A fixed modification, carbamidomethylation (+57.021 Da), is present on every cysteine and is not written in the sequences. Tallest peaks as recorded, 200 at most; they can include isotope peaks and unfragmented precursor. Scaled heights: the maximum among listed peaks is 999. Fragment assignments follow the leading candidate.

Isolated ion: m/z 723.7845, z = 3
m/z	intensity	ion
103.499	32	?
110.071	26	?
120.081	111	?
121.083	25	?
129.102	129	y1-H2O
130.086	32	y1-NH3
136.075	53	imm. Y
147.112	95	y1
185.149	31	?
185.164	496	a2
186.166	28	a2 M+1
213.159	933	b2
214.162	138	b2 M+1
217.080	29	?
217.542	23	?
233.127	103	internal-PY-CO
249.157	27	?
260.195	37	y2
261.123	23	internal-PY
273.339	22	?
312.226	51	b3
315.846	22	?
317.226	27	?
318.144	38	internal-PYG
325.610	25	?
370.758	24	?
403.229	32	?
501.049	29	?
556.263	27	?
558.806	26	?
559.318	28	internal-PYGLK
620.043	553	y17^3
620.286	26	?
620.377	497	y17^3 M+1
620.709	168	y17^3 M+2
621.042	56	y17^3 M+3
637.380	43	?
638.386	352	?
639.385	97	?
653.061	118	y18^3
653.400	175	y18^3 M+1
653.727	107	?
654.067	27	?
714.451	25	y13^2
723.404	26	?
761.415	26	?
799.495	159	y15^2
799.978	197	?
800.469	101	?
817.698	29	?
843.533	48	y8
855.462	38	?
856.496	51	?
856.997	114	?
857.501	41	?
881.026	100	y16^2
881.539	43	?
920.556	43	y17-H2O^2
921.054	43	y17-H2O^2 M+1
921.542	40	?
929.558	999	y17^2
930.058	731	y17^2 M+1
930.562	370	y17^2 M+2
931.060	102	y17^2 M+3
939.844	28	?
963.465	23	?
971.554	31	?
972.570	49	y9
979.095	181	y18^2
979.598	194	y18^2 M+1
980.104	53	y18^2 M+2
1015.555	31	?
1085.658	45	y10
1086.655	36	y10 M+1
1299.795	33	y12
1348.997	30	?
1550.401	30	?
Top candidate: LVVPYGLKTLLEGISRAVLK
Probability correct: 0.99
Runners-up: none in contention
Modified residues: none; Monoisotopic mass: 2168.3297 Da; Precursor mass error: +0.9 ppm; Explained intensity: 77%; Backbone bonds with an ion: 11 of 19; Protein match: Calcium-binding tyrosine phosphorylation-regulated protein (CABYR, O75952); Location: 8-27; Protein's organism: Homo sapiens; Order not fixed by the main ion series: L1-V2, G6-L7, T9-L10, G13-V18

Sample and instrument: Sample source (organism): Homo sapiens. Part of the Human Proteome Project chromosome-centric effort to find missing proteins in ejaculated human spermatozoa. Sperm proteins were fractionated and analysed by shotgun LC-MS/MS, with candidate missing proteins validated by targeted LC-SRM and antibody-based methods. Sample conditions: material: ejaculated spermatozoa. Peptides were generated by digestion with trypsin. Ions fragmented via HCD.